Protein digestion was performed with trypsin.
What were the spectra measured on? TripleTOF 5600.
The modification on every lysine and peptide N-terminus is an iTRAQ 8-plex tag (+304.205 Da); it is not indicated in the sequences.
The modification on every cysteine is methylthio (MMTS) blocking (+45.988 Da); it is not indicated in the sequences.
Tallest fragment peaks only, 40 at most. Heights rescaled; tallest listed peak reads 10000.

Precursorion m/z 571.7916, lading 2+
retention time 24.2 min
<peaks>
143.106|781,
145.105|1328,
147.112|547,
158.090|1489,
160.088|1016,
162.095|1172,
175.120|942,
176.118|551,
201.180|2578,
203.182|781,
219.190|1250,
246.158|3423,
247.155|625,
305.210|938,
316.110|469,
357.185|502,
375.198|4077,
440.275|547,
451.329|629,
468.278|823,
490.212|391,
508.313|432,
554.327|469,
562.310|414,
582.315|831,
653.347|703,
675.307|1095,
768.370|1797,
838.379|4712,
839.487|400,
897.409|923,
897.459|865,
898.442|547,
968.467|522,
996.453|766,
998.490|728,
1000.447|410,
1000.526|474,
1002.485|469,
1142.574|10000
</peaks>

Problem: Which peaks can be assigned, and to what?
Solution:
y1-NH3	158.09
y1	175.12
y2	246.16
cleaved tag	305.21
y3-H2O	357.19
y3	375.20
a1	440.28
b1	468.28
a2	554.33
b2	582.32
b3	653.35
y6	675.31
b4	768.37
b5	897.41
b6	968.47
precursor	1142.57

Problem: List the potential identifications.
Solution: YNADEAR (prob. 99%)

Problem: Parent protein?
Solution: Eukaryotic translation initiation factor 1A, Y-chromosomal (EIF1AY, O14602), residues 95 to 101 (other genes whose proteins hold it: 1).

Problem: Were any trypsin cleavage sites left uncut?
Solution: No missed cleavages.

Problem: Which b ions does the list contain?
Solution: b1, b2, b3, b4, b5 and b6.

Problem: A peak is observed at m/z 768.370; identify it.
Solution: m/z 768.370 is labelled b4, which refers to the first 4 residues (YNAD), charge 1+.